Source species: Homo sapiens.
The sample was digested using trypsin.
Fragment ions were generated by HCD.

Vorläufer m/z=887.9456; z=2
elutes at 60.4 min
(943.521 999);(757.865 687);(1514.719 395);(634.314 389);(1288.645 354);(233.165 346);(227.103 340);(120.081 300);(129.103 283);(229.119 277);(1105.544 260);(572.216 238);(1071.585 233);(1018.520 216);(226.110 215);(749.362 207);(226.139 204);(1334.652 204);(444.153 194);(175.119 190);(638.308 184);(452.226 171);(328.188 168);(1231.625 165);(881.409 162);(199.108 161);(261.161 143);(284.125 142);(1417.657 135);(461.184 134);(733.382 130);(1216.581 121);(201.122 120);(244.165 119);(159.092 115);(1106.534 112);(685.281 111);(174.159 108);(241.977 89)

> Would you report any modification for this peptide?
Yes, namely carbamidomethylation on C6.

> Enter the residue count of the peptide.
16 residues.

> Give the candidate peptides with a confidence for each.
FLPEGC(cam)QPLVSSAVDR
P(correct): 99%

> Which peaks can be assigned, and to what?
120.081	imm. F
175.119	y1
199.108	int(PE-CO)
227.103	int(PE)
233.165	a2
261.161	b2
284.125	int(PEG)
444.153	int(PEGC(cam))
572.216	int(PEGC(cam)Q)
634.314	y6
733.382	y7
749.362	y14-NH3^2+
757.865	y14^2+
943.521	y9
1071.585	y10
1231.625	y11
1288.645	y12
1417.657	y13
1514.719	y14

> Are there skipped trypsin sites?
No, none.

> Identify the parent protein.
Trem-like transcript 1 protein (TREML1, Q86YW5), residues 54 to 69.

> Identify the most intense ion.
At m/z 943.521 the ion is y9, which denotes the last 9 residues (PLVSSAVDR), charge 1+.